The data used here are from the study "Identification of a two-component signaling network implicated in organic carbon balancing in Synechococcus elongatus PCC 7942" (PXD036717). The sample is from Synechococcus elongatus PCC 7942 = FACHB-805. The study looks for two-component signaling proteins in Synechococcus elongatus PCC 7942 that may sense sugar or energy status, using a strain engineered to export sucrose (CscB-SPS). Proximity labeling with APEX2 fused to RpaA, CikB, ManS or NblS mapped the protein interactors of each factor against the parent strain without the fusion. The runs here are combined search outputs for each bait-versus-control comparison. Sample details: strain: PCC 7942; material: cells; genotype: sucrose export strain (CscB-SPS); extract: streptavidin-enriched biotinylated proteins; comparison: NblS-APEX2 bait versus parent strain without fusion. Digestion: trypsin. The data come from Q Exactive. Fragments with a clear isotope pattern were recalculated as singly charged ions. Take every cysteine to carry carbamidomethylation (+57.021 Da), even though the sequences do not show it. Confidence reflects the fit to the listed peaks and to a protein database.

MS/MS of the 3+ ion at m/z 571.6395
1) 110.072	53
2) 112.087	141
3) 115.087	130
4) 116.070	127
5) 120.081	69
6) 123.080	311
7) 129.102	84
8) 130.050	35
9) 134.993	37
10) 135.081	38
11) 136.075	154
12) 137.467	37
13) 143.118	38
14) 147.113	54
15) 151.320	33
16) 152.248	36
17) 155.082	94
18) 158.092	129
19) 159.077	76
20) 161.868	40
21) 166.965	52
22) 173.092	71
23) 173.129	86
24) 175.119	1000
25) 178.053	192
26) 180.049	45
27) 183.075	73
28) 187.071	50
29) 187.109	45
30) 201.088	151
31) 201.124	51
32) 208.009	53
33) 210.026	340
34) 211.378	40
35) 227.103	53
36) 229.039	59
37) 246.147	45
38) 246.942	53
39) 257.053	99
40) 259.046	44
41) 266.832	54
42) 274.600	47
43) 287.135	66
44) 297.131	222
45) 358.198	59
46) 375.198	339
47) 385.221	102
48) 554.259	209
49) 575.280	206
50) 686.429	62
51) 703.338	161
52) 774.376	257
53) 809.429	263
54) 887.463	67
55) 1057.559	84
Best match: RIDRDVAIAQAEAER - 99%
Elemental formula: C70H121N25O25
Theoretical neutral mass: 1711.8965 Da
Mass error: +0.1 ppm
Intensity explained: 48%
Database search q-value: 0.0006
Organism: Synechococcus elongatus
Precursor neutral mass: 1711.897 Da
Matched peaks:
- 175.119: y1
- 375.198: y3
- 575.280: y5
- 703.338: y6
- 774.376: y7
- 887.463: y8
- 1057.559: y10
- 385.221: b3
- 158.092: y1-NH3
- 287.135: y2-NH3
- 809.429: b7-NH3
- 173.092: internal AE-CO
- 183.075: internal AE-H2O
- 201.088: internal AE
- 112.087: imm. R-NH3